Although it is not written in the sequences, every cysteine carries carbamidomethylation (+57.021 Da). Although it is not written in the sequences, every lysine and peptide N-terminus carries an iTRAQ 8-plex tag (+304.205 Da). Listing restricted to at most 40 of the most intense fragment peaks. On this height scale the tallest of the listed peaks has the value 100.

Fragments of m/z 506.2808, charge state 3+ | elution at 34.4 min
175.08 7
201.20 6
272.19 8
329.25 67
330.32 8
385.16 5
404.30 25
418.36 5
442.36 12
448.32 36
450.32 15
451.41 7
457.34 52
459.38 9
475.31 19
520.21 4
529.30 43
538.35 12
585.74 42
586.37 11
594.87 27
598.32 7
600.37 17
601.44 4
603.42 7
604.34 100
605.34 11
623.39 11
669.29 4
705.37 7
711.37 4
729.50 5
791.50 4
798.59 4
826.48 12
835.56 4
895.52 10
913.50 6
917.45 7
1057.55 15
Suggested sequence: VAEPSEASLGPR 99%
Mods: only the fixed ones
Elemental formula: C58[13C]7H109N18[15N]O22
Theoretical neutral mass: 1515.8200 Da
Precursor mass error: +0.4 ppm
Order taken from the database: P4-S5
Assignments: y1 = 175.08, y2 = 272.19, y3 = 329.25, b1 = 404.30, y4 = 442.36, b6-H2O²⁺ = 450.32, y9²⁺ or b2-H2O = 457.34, b6²⁺ = 459.38, b2 = 475.31, y5 = 529.30, b8²⁺ = 538.35, b9-H2O²⁺ = 585.74, b3-H2O = 586.37, b9²⁺ = 594.87, y6 = 600.37, y6 13C = 601.44, b3 = 604.34, b3 13C = 605.34, b10²⁺ = 623.39, y7-H2O = 711.37, y7 = 729.50, y9-H2O = 895.52, y9 = 913.50, b6 = 917.45, b8-H2O = 1057.55

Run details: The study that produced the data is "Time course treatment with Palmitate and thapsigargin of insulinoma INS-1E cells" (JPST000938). The sample is from Rattus rattus. Recorded for this sample: material: INS-1E insulinoma cells; strain: INS-1E. Proteins were proteolysed with trypsin. Acquisition details: instrument LTQ Orbitrap Velos, fragmentation CID. Low-resolution MS/MS; allow 0.5 m/z on fragment masses.